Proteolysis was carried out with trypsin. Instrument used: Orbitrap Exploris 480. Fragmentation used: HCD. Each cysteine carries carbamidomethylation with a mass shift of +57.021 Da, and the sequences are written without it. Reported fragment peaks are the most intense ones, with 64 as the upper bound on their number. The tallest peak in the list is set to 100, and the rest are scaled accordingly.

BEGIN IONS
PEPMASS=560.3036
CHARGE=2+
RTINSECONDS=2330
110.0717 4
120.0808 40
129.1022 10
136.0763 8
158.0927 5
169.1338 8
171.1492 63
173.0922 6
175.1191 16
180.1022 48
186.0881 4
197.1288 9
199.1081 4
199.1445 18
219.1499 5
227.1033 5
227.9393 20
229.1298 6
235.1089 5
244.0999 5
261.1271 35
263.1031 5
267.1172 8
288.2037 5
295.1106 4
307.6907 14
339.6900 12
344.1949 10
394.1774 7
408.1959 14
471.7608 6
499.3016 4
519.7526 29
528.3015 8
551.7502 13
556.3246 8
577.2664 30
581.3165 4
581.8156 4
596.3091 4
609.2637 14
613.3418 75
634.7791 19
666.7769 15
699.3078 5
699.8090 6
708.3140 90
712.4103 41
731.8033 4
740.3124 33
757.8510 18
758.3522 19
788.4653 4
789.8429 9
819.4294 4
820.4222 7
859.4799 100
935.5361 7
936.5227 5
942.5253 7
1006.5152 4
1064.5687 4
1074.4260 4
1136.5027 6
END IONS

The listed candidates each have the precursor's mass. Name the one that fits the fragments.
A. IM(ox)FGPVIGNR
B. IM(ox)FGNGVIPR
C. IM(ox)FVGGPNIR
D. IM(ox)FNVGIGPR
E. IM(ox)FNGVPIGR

The answer is C, IM(ox)FVGGPNIR. b and y ions matched: 6 for A, 6 for B, 10 for C, 7 for D and 6 for E.

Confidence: 0.99
Ion assignments:
mz,ion
175.12,y(1)
288.20,y(2)
499.30,y(4)
556.32,y(5)
613.34,y(6)
712.41,y(7)
859.48,y(8)
1006.52,y(9)
261.13,b(2)
408.20,b(3)
158.09,y(1)-NH3
197.13,b(2)-CH4SO
344.19,b(3)-CH4SO
528.30,precursor-CH4SO 2+
394.18,int M(ox)FV
120.08,imm. F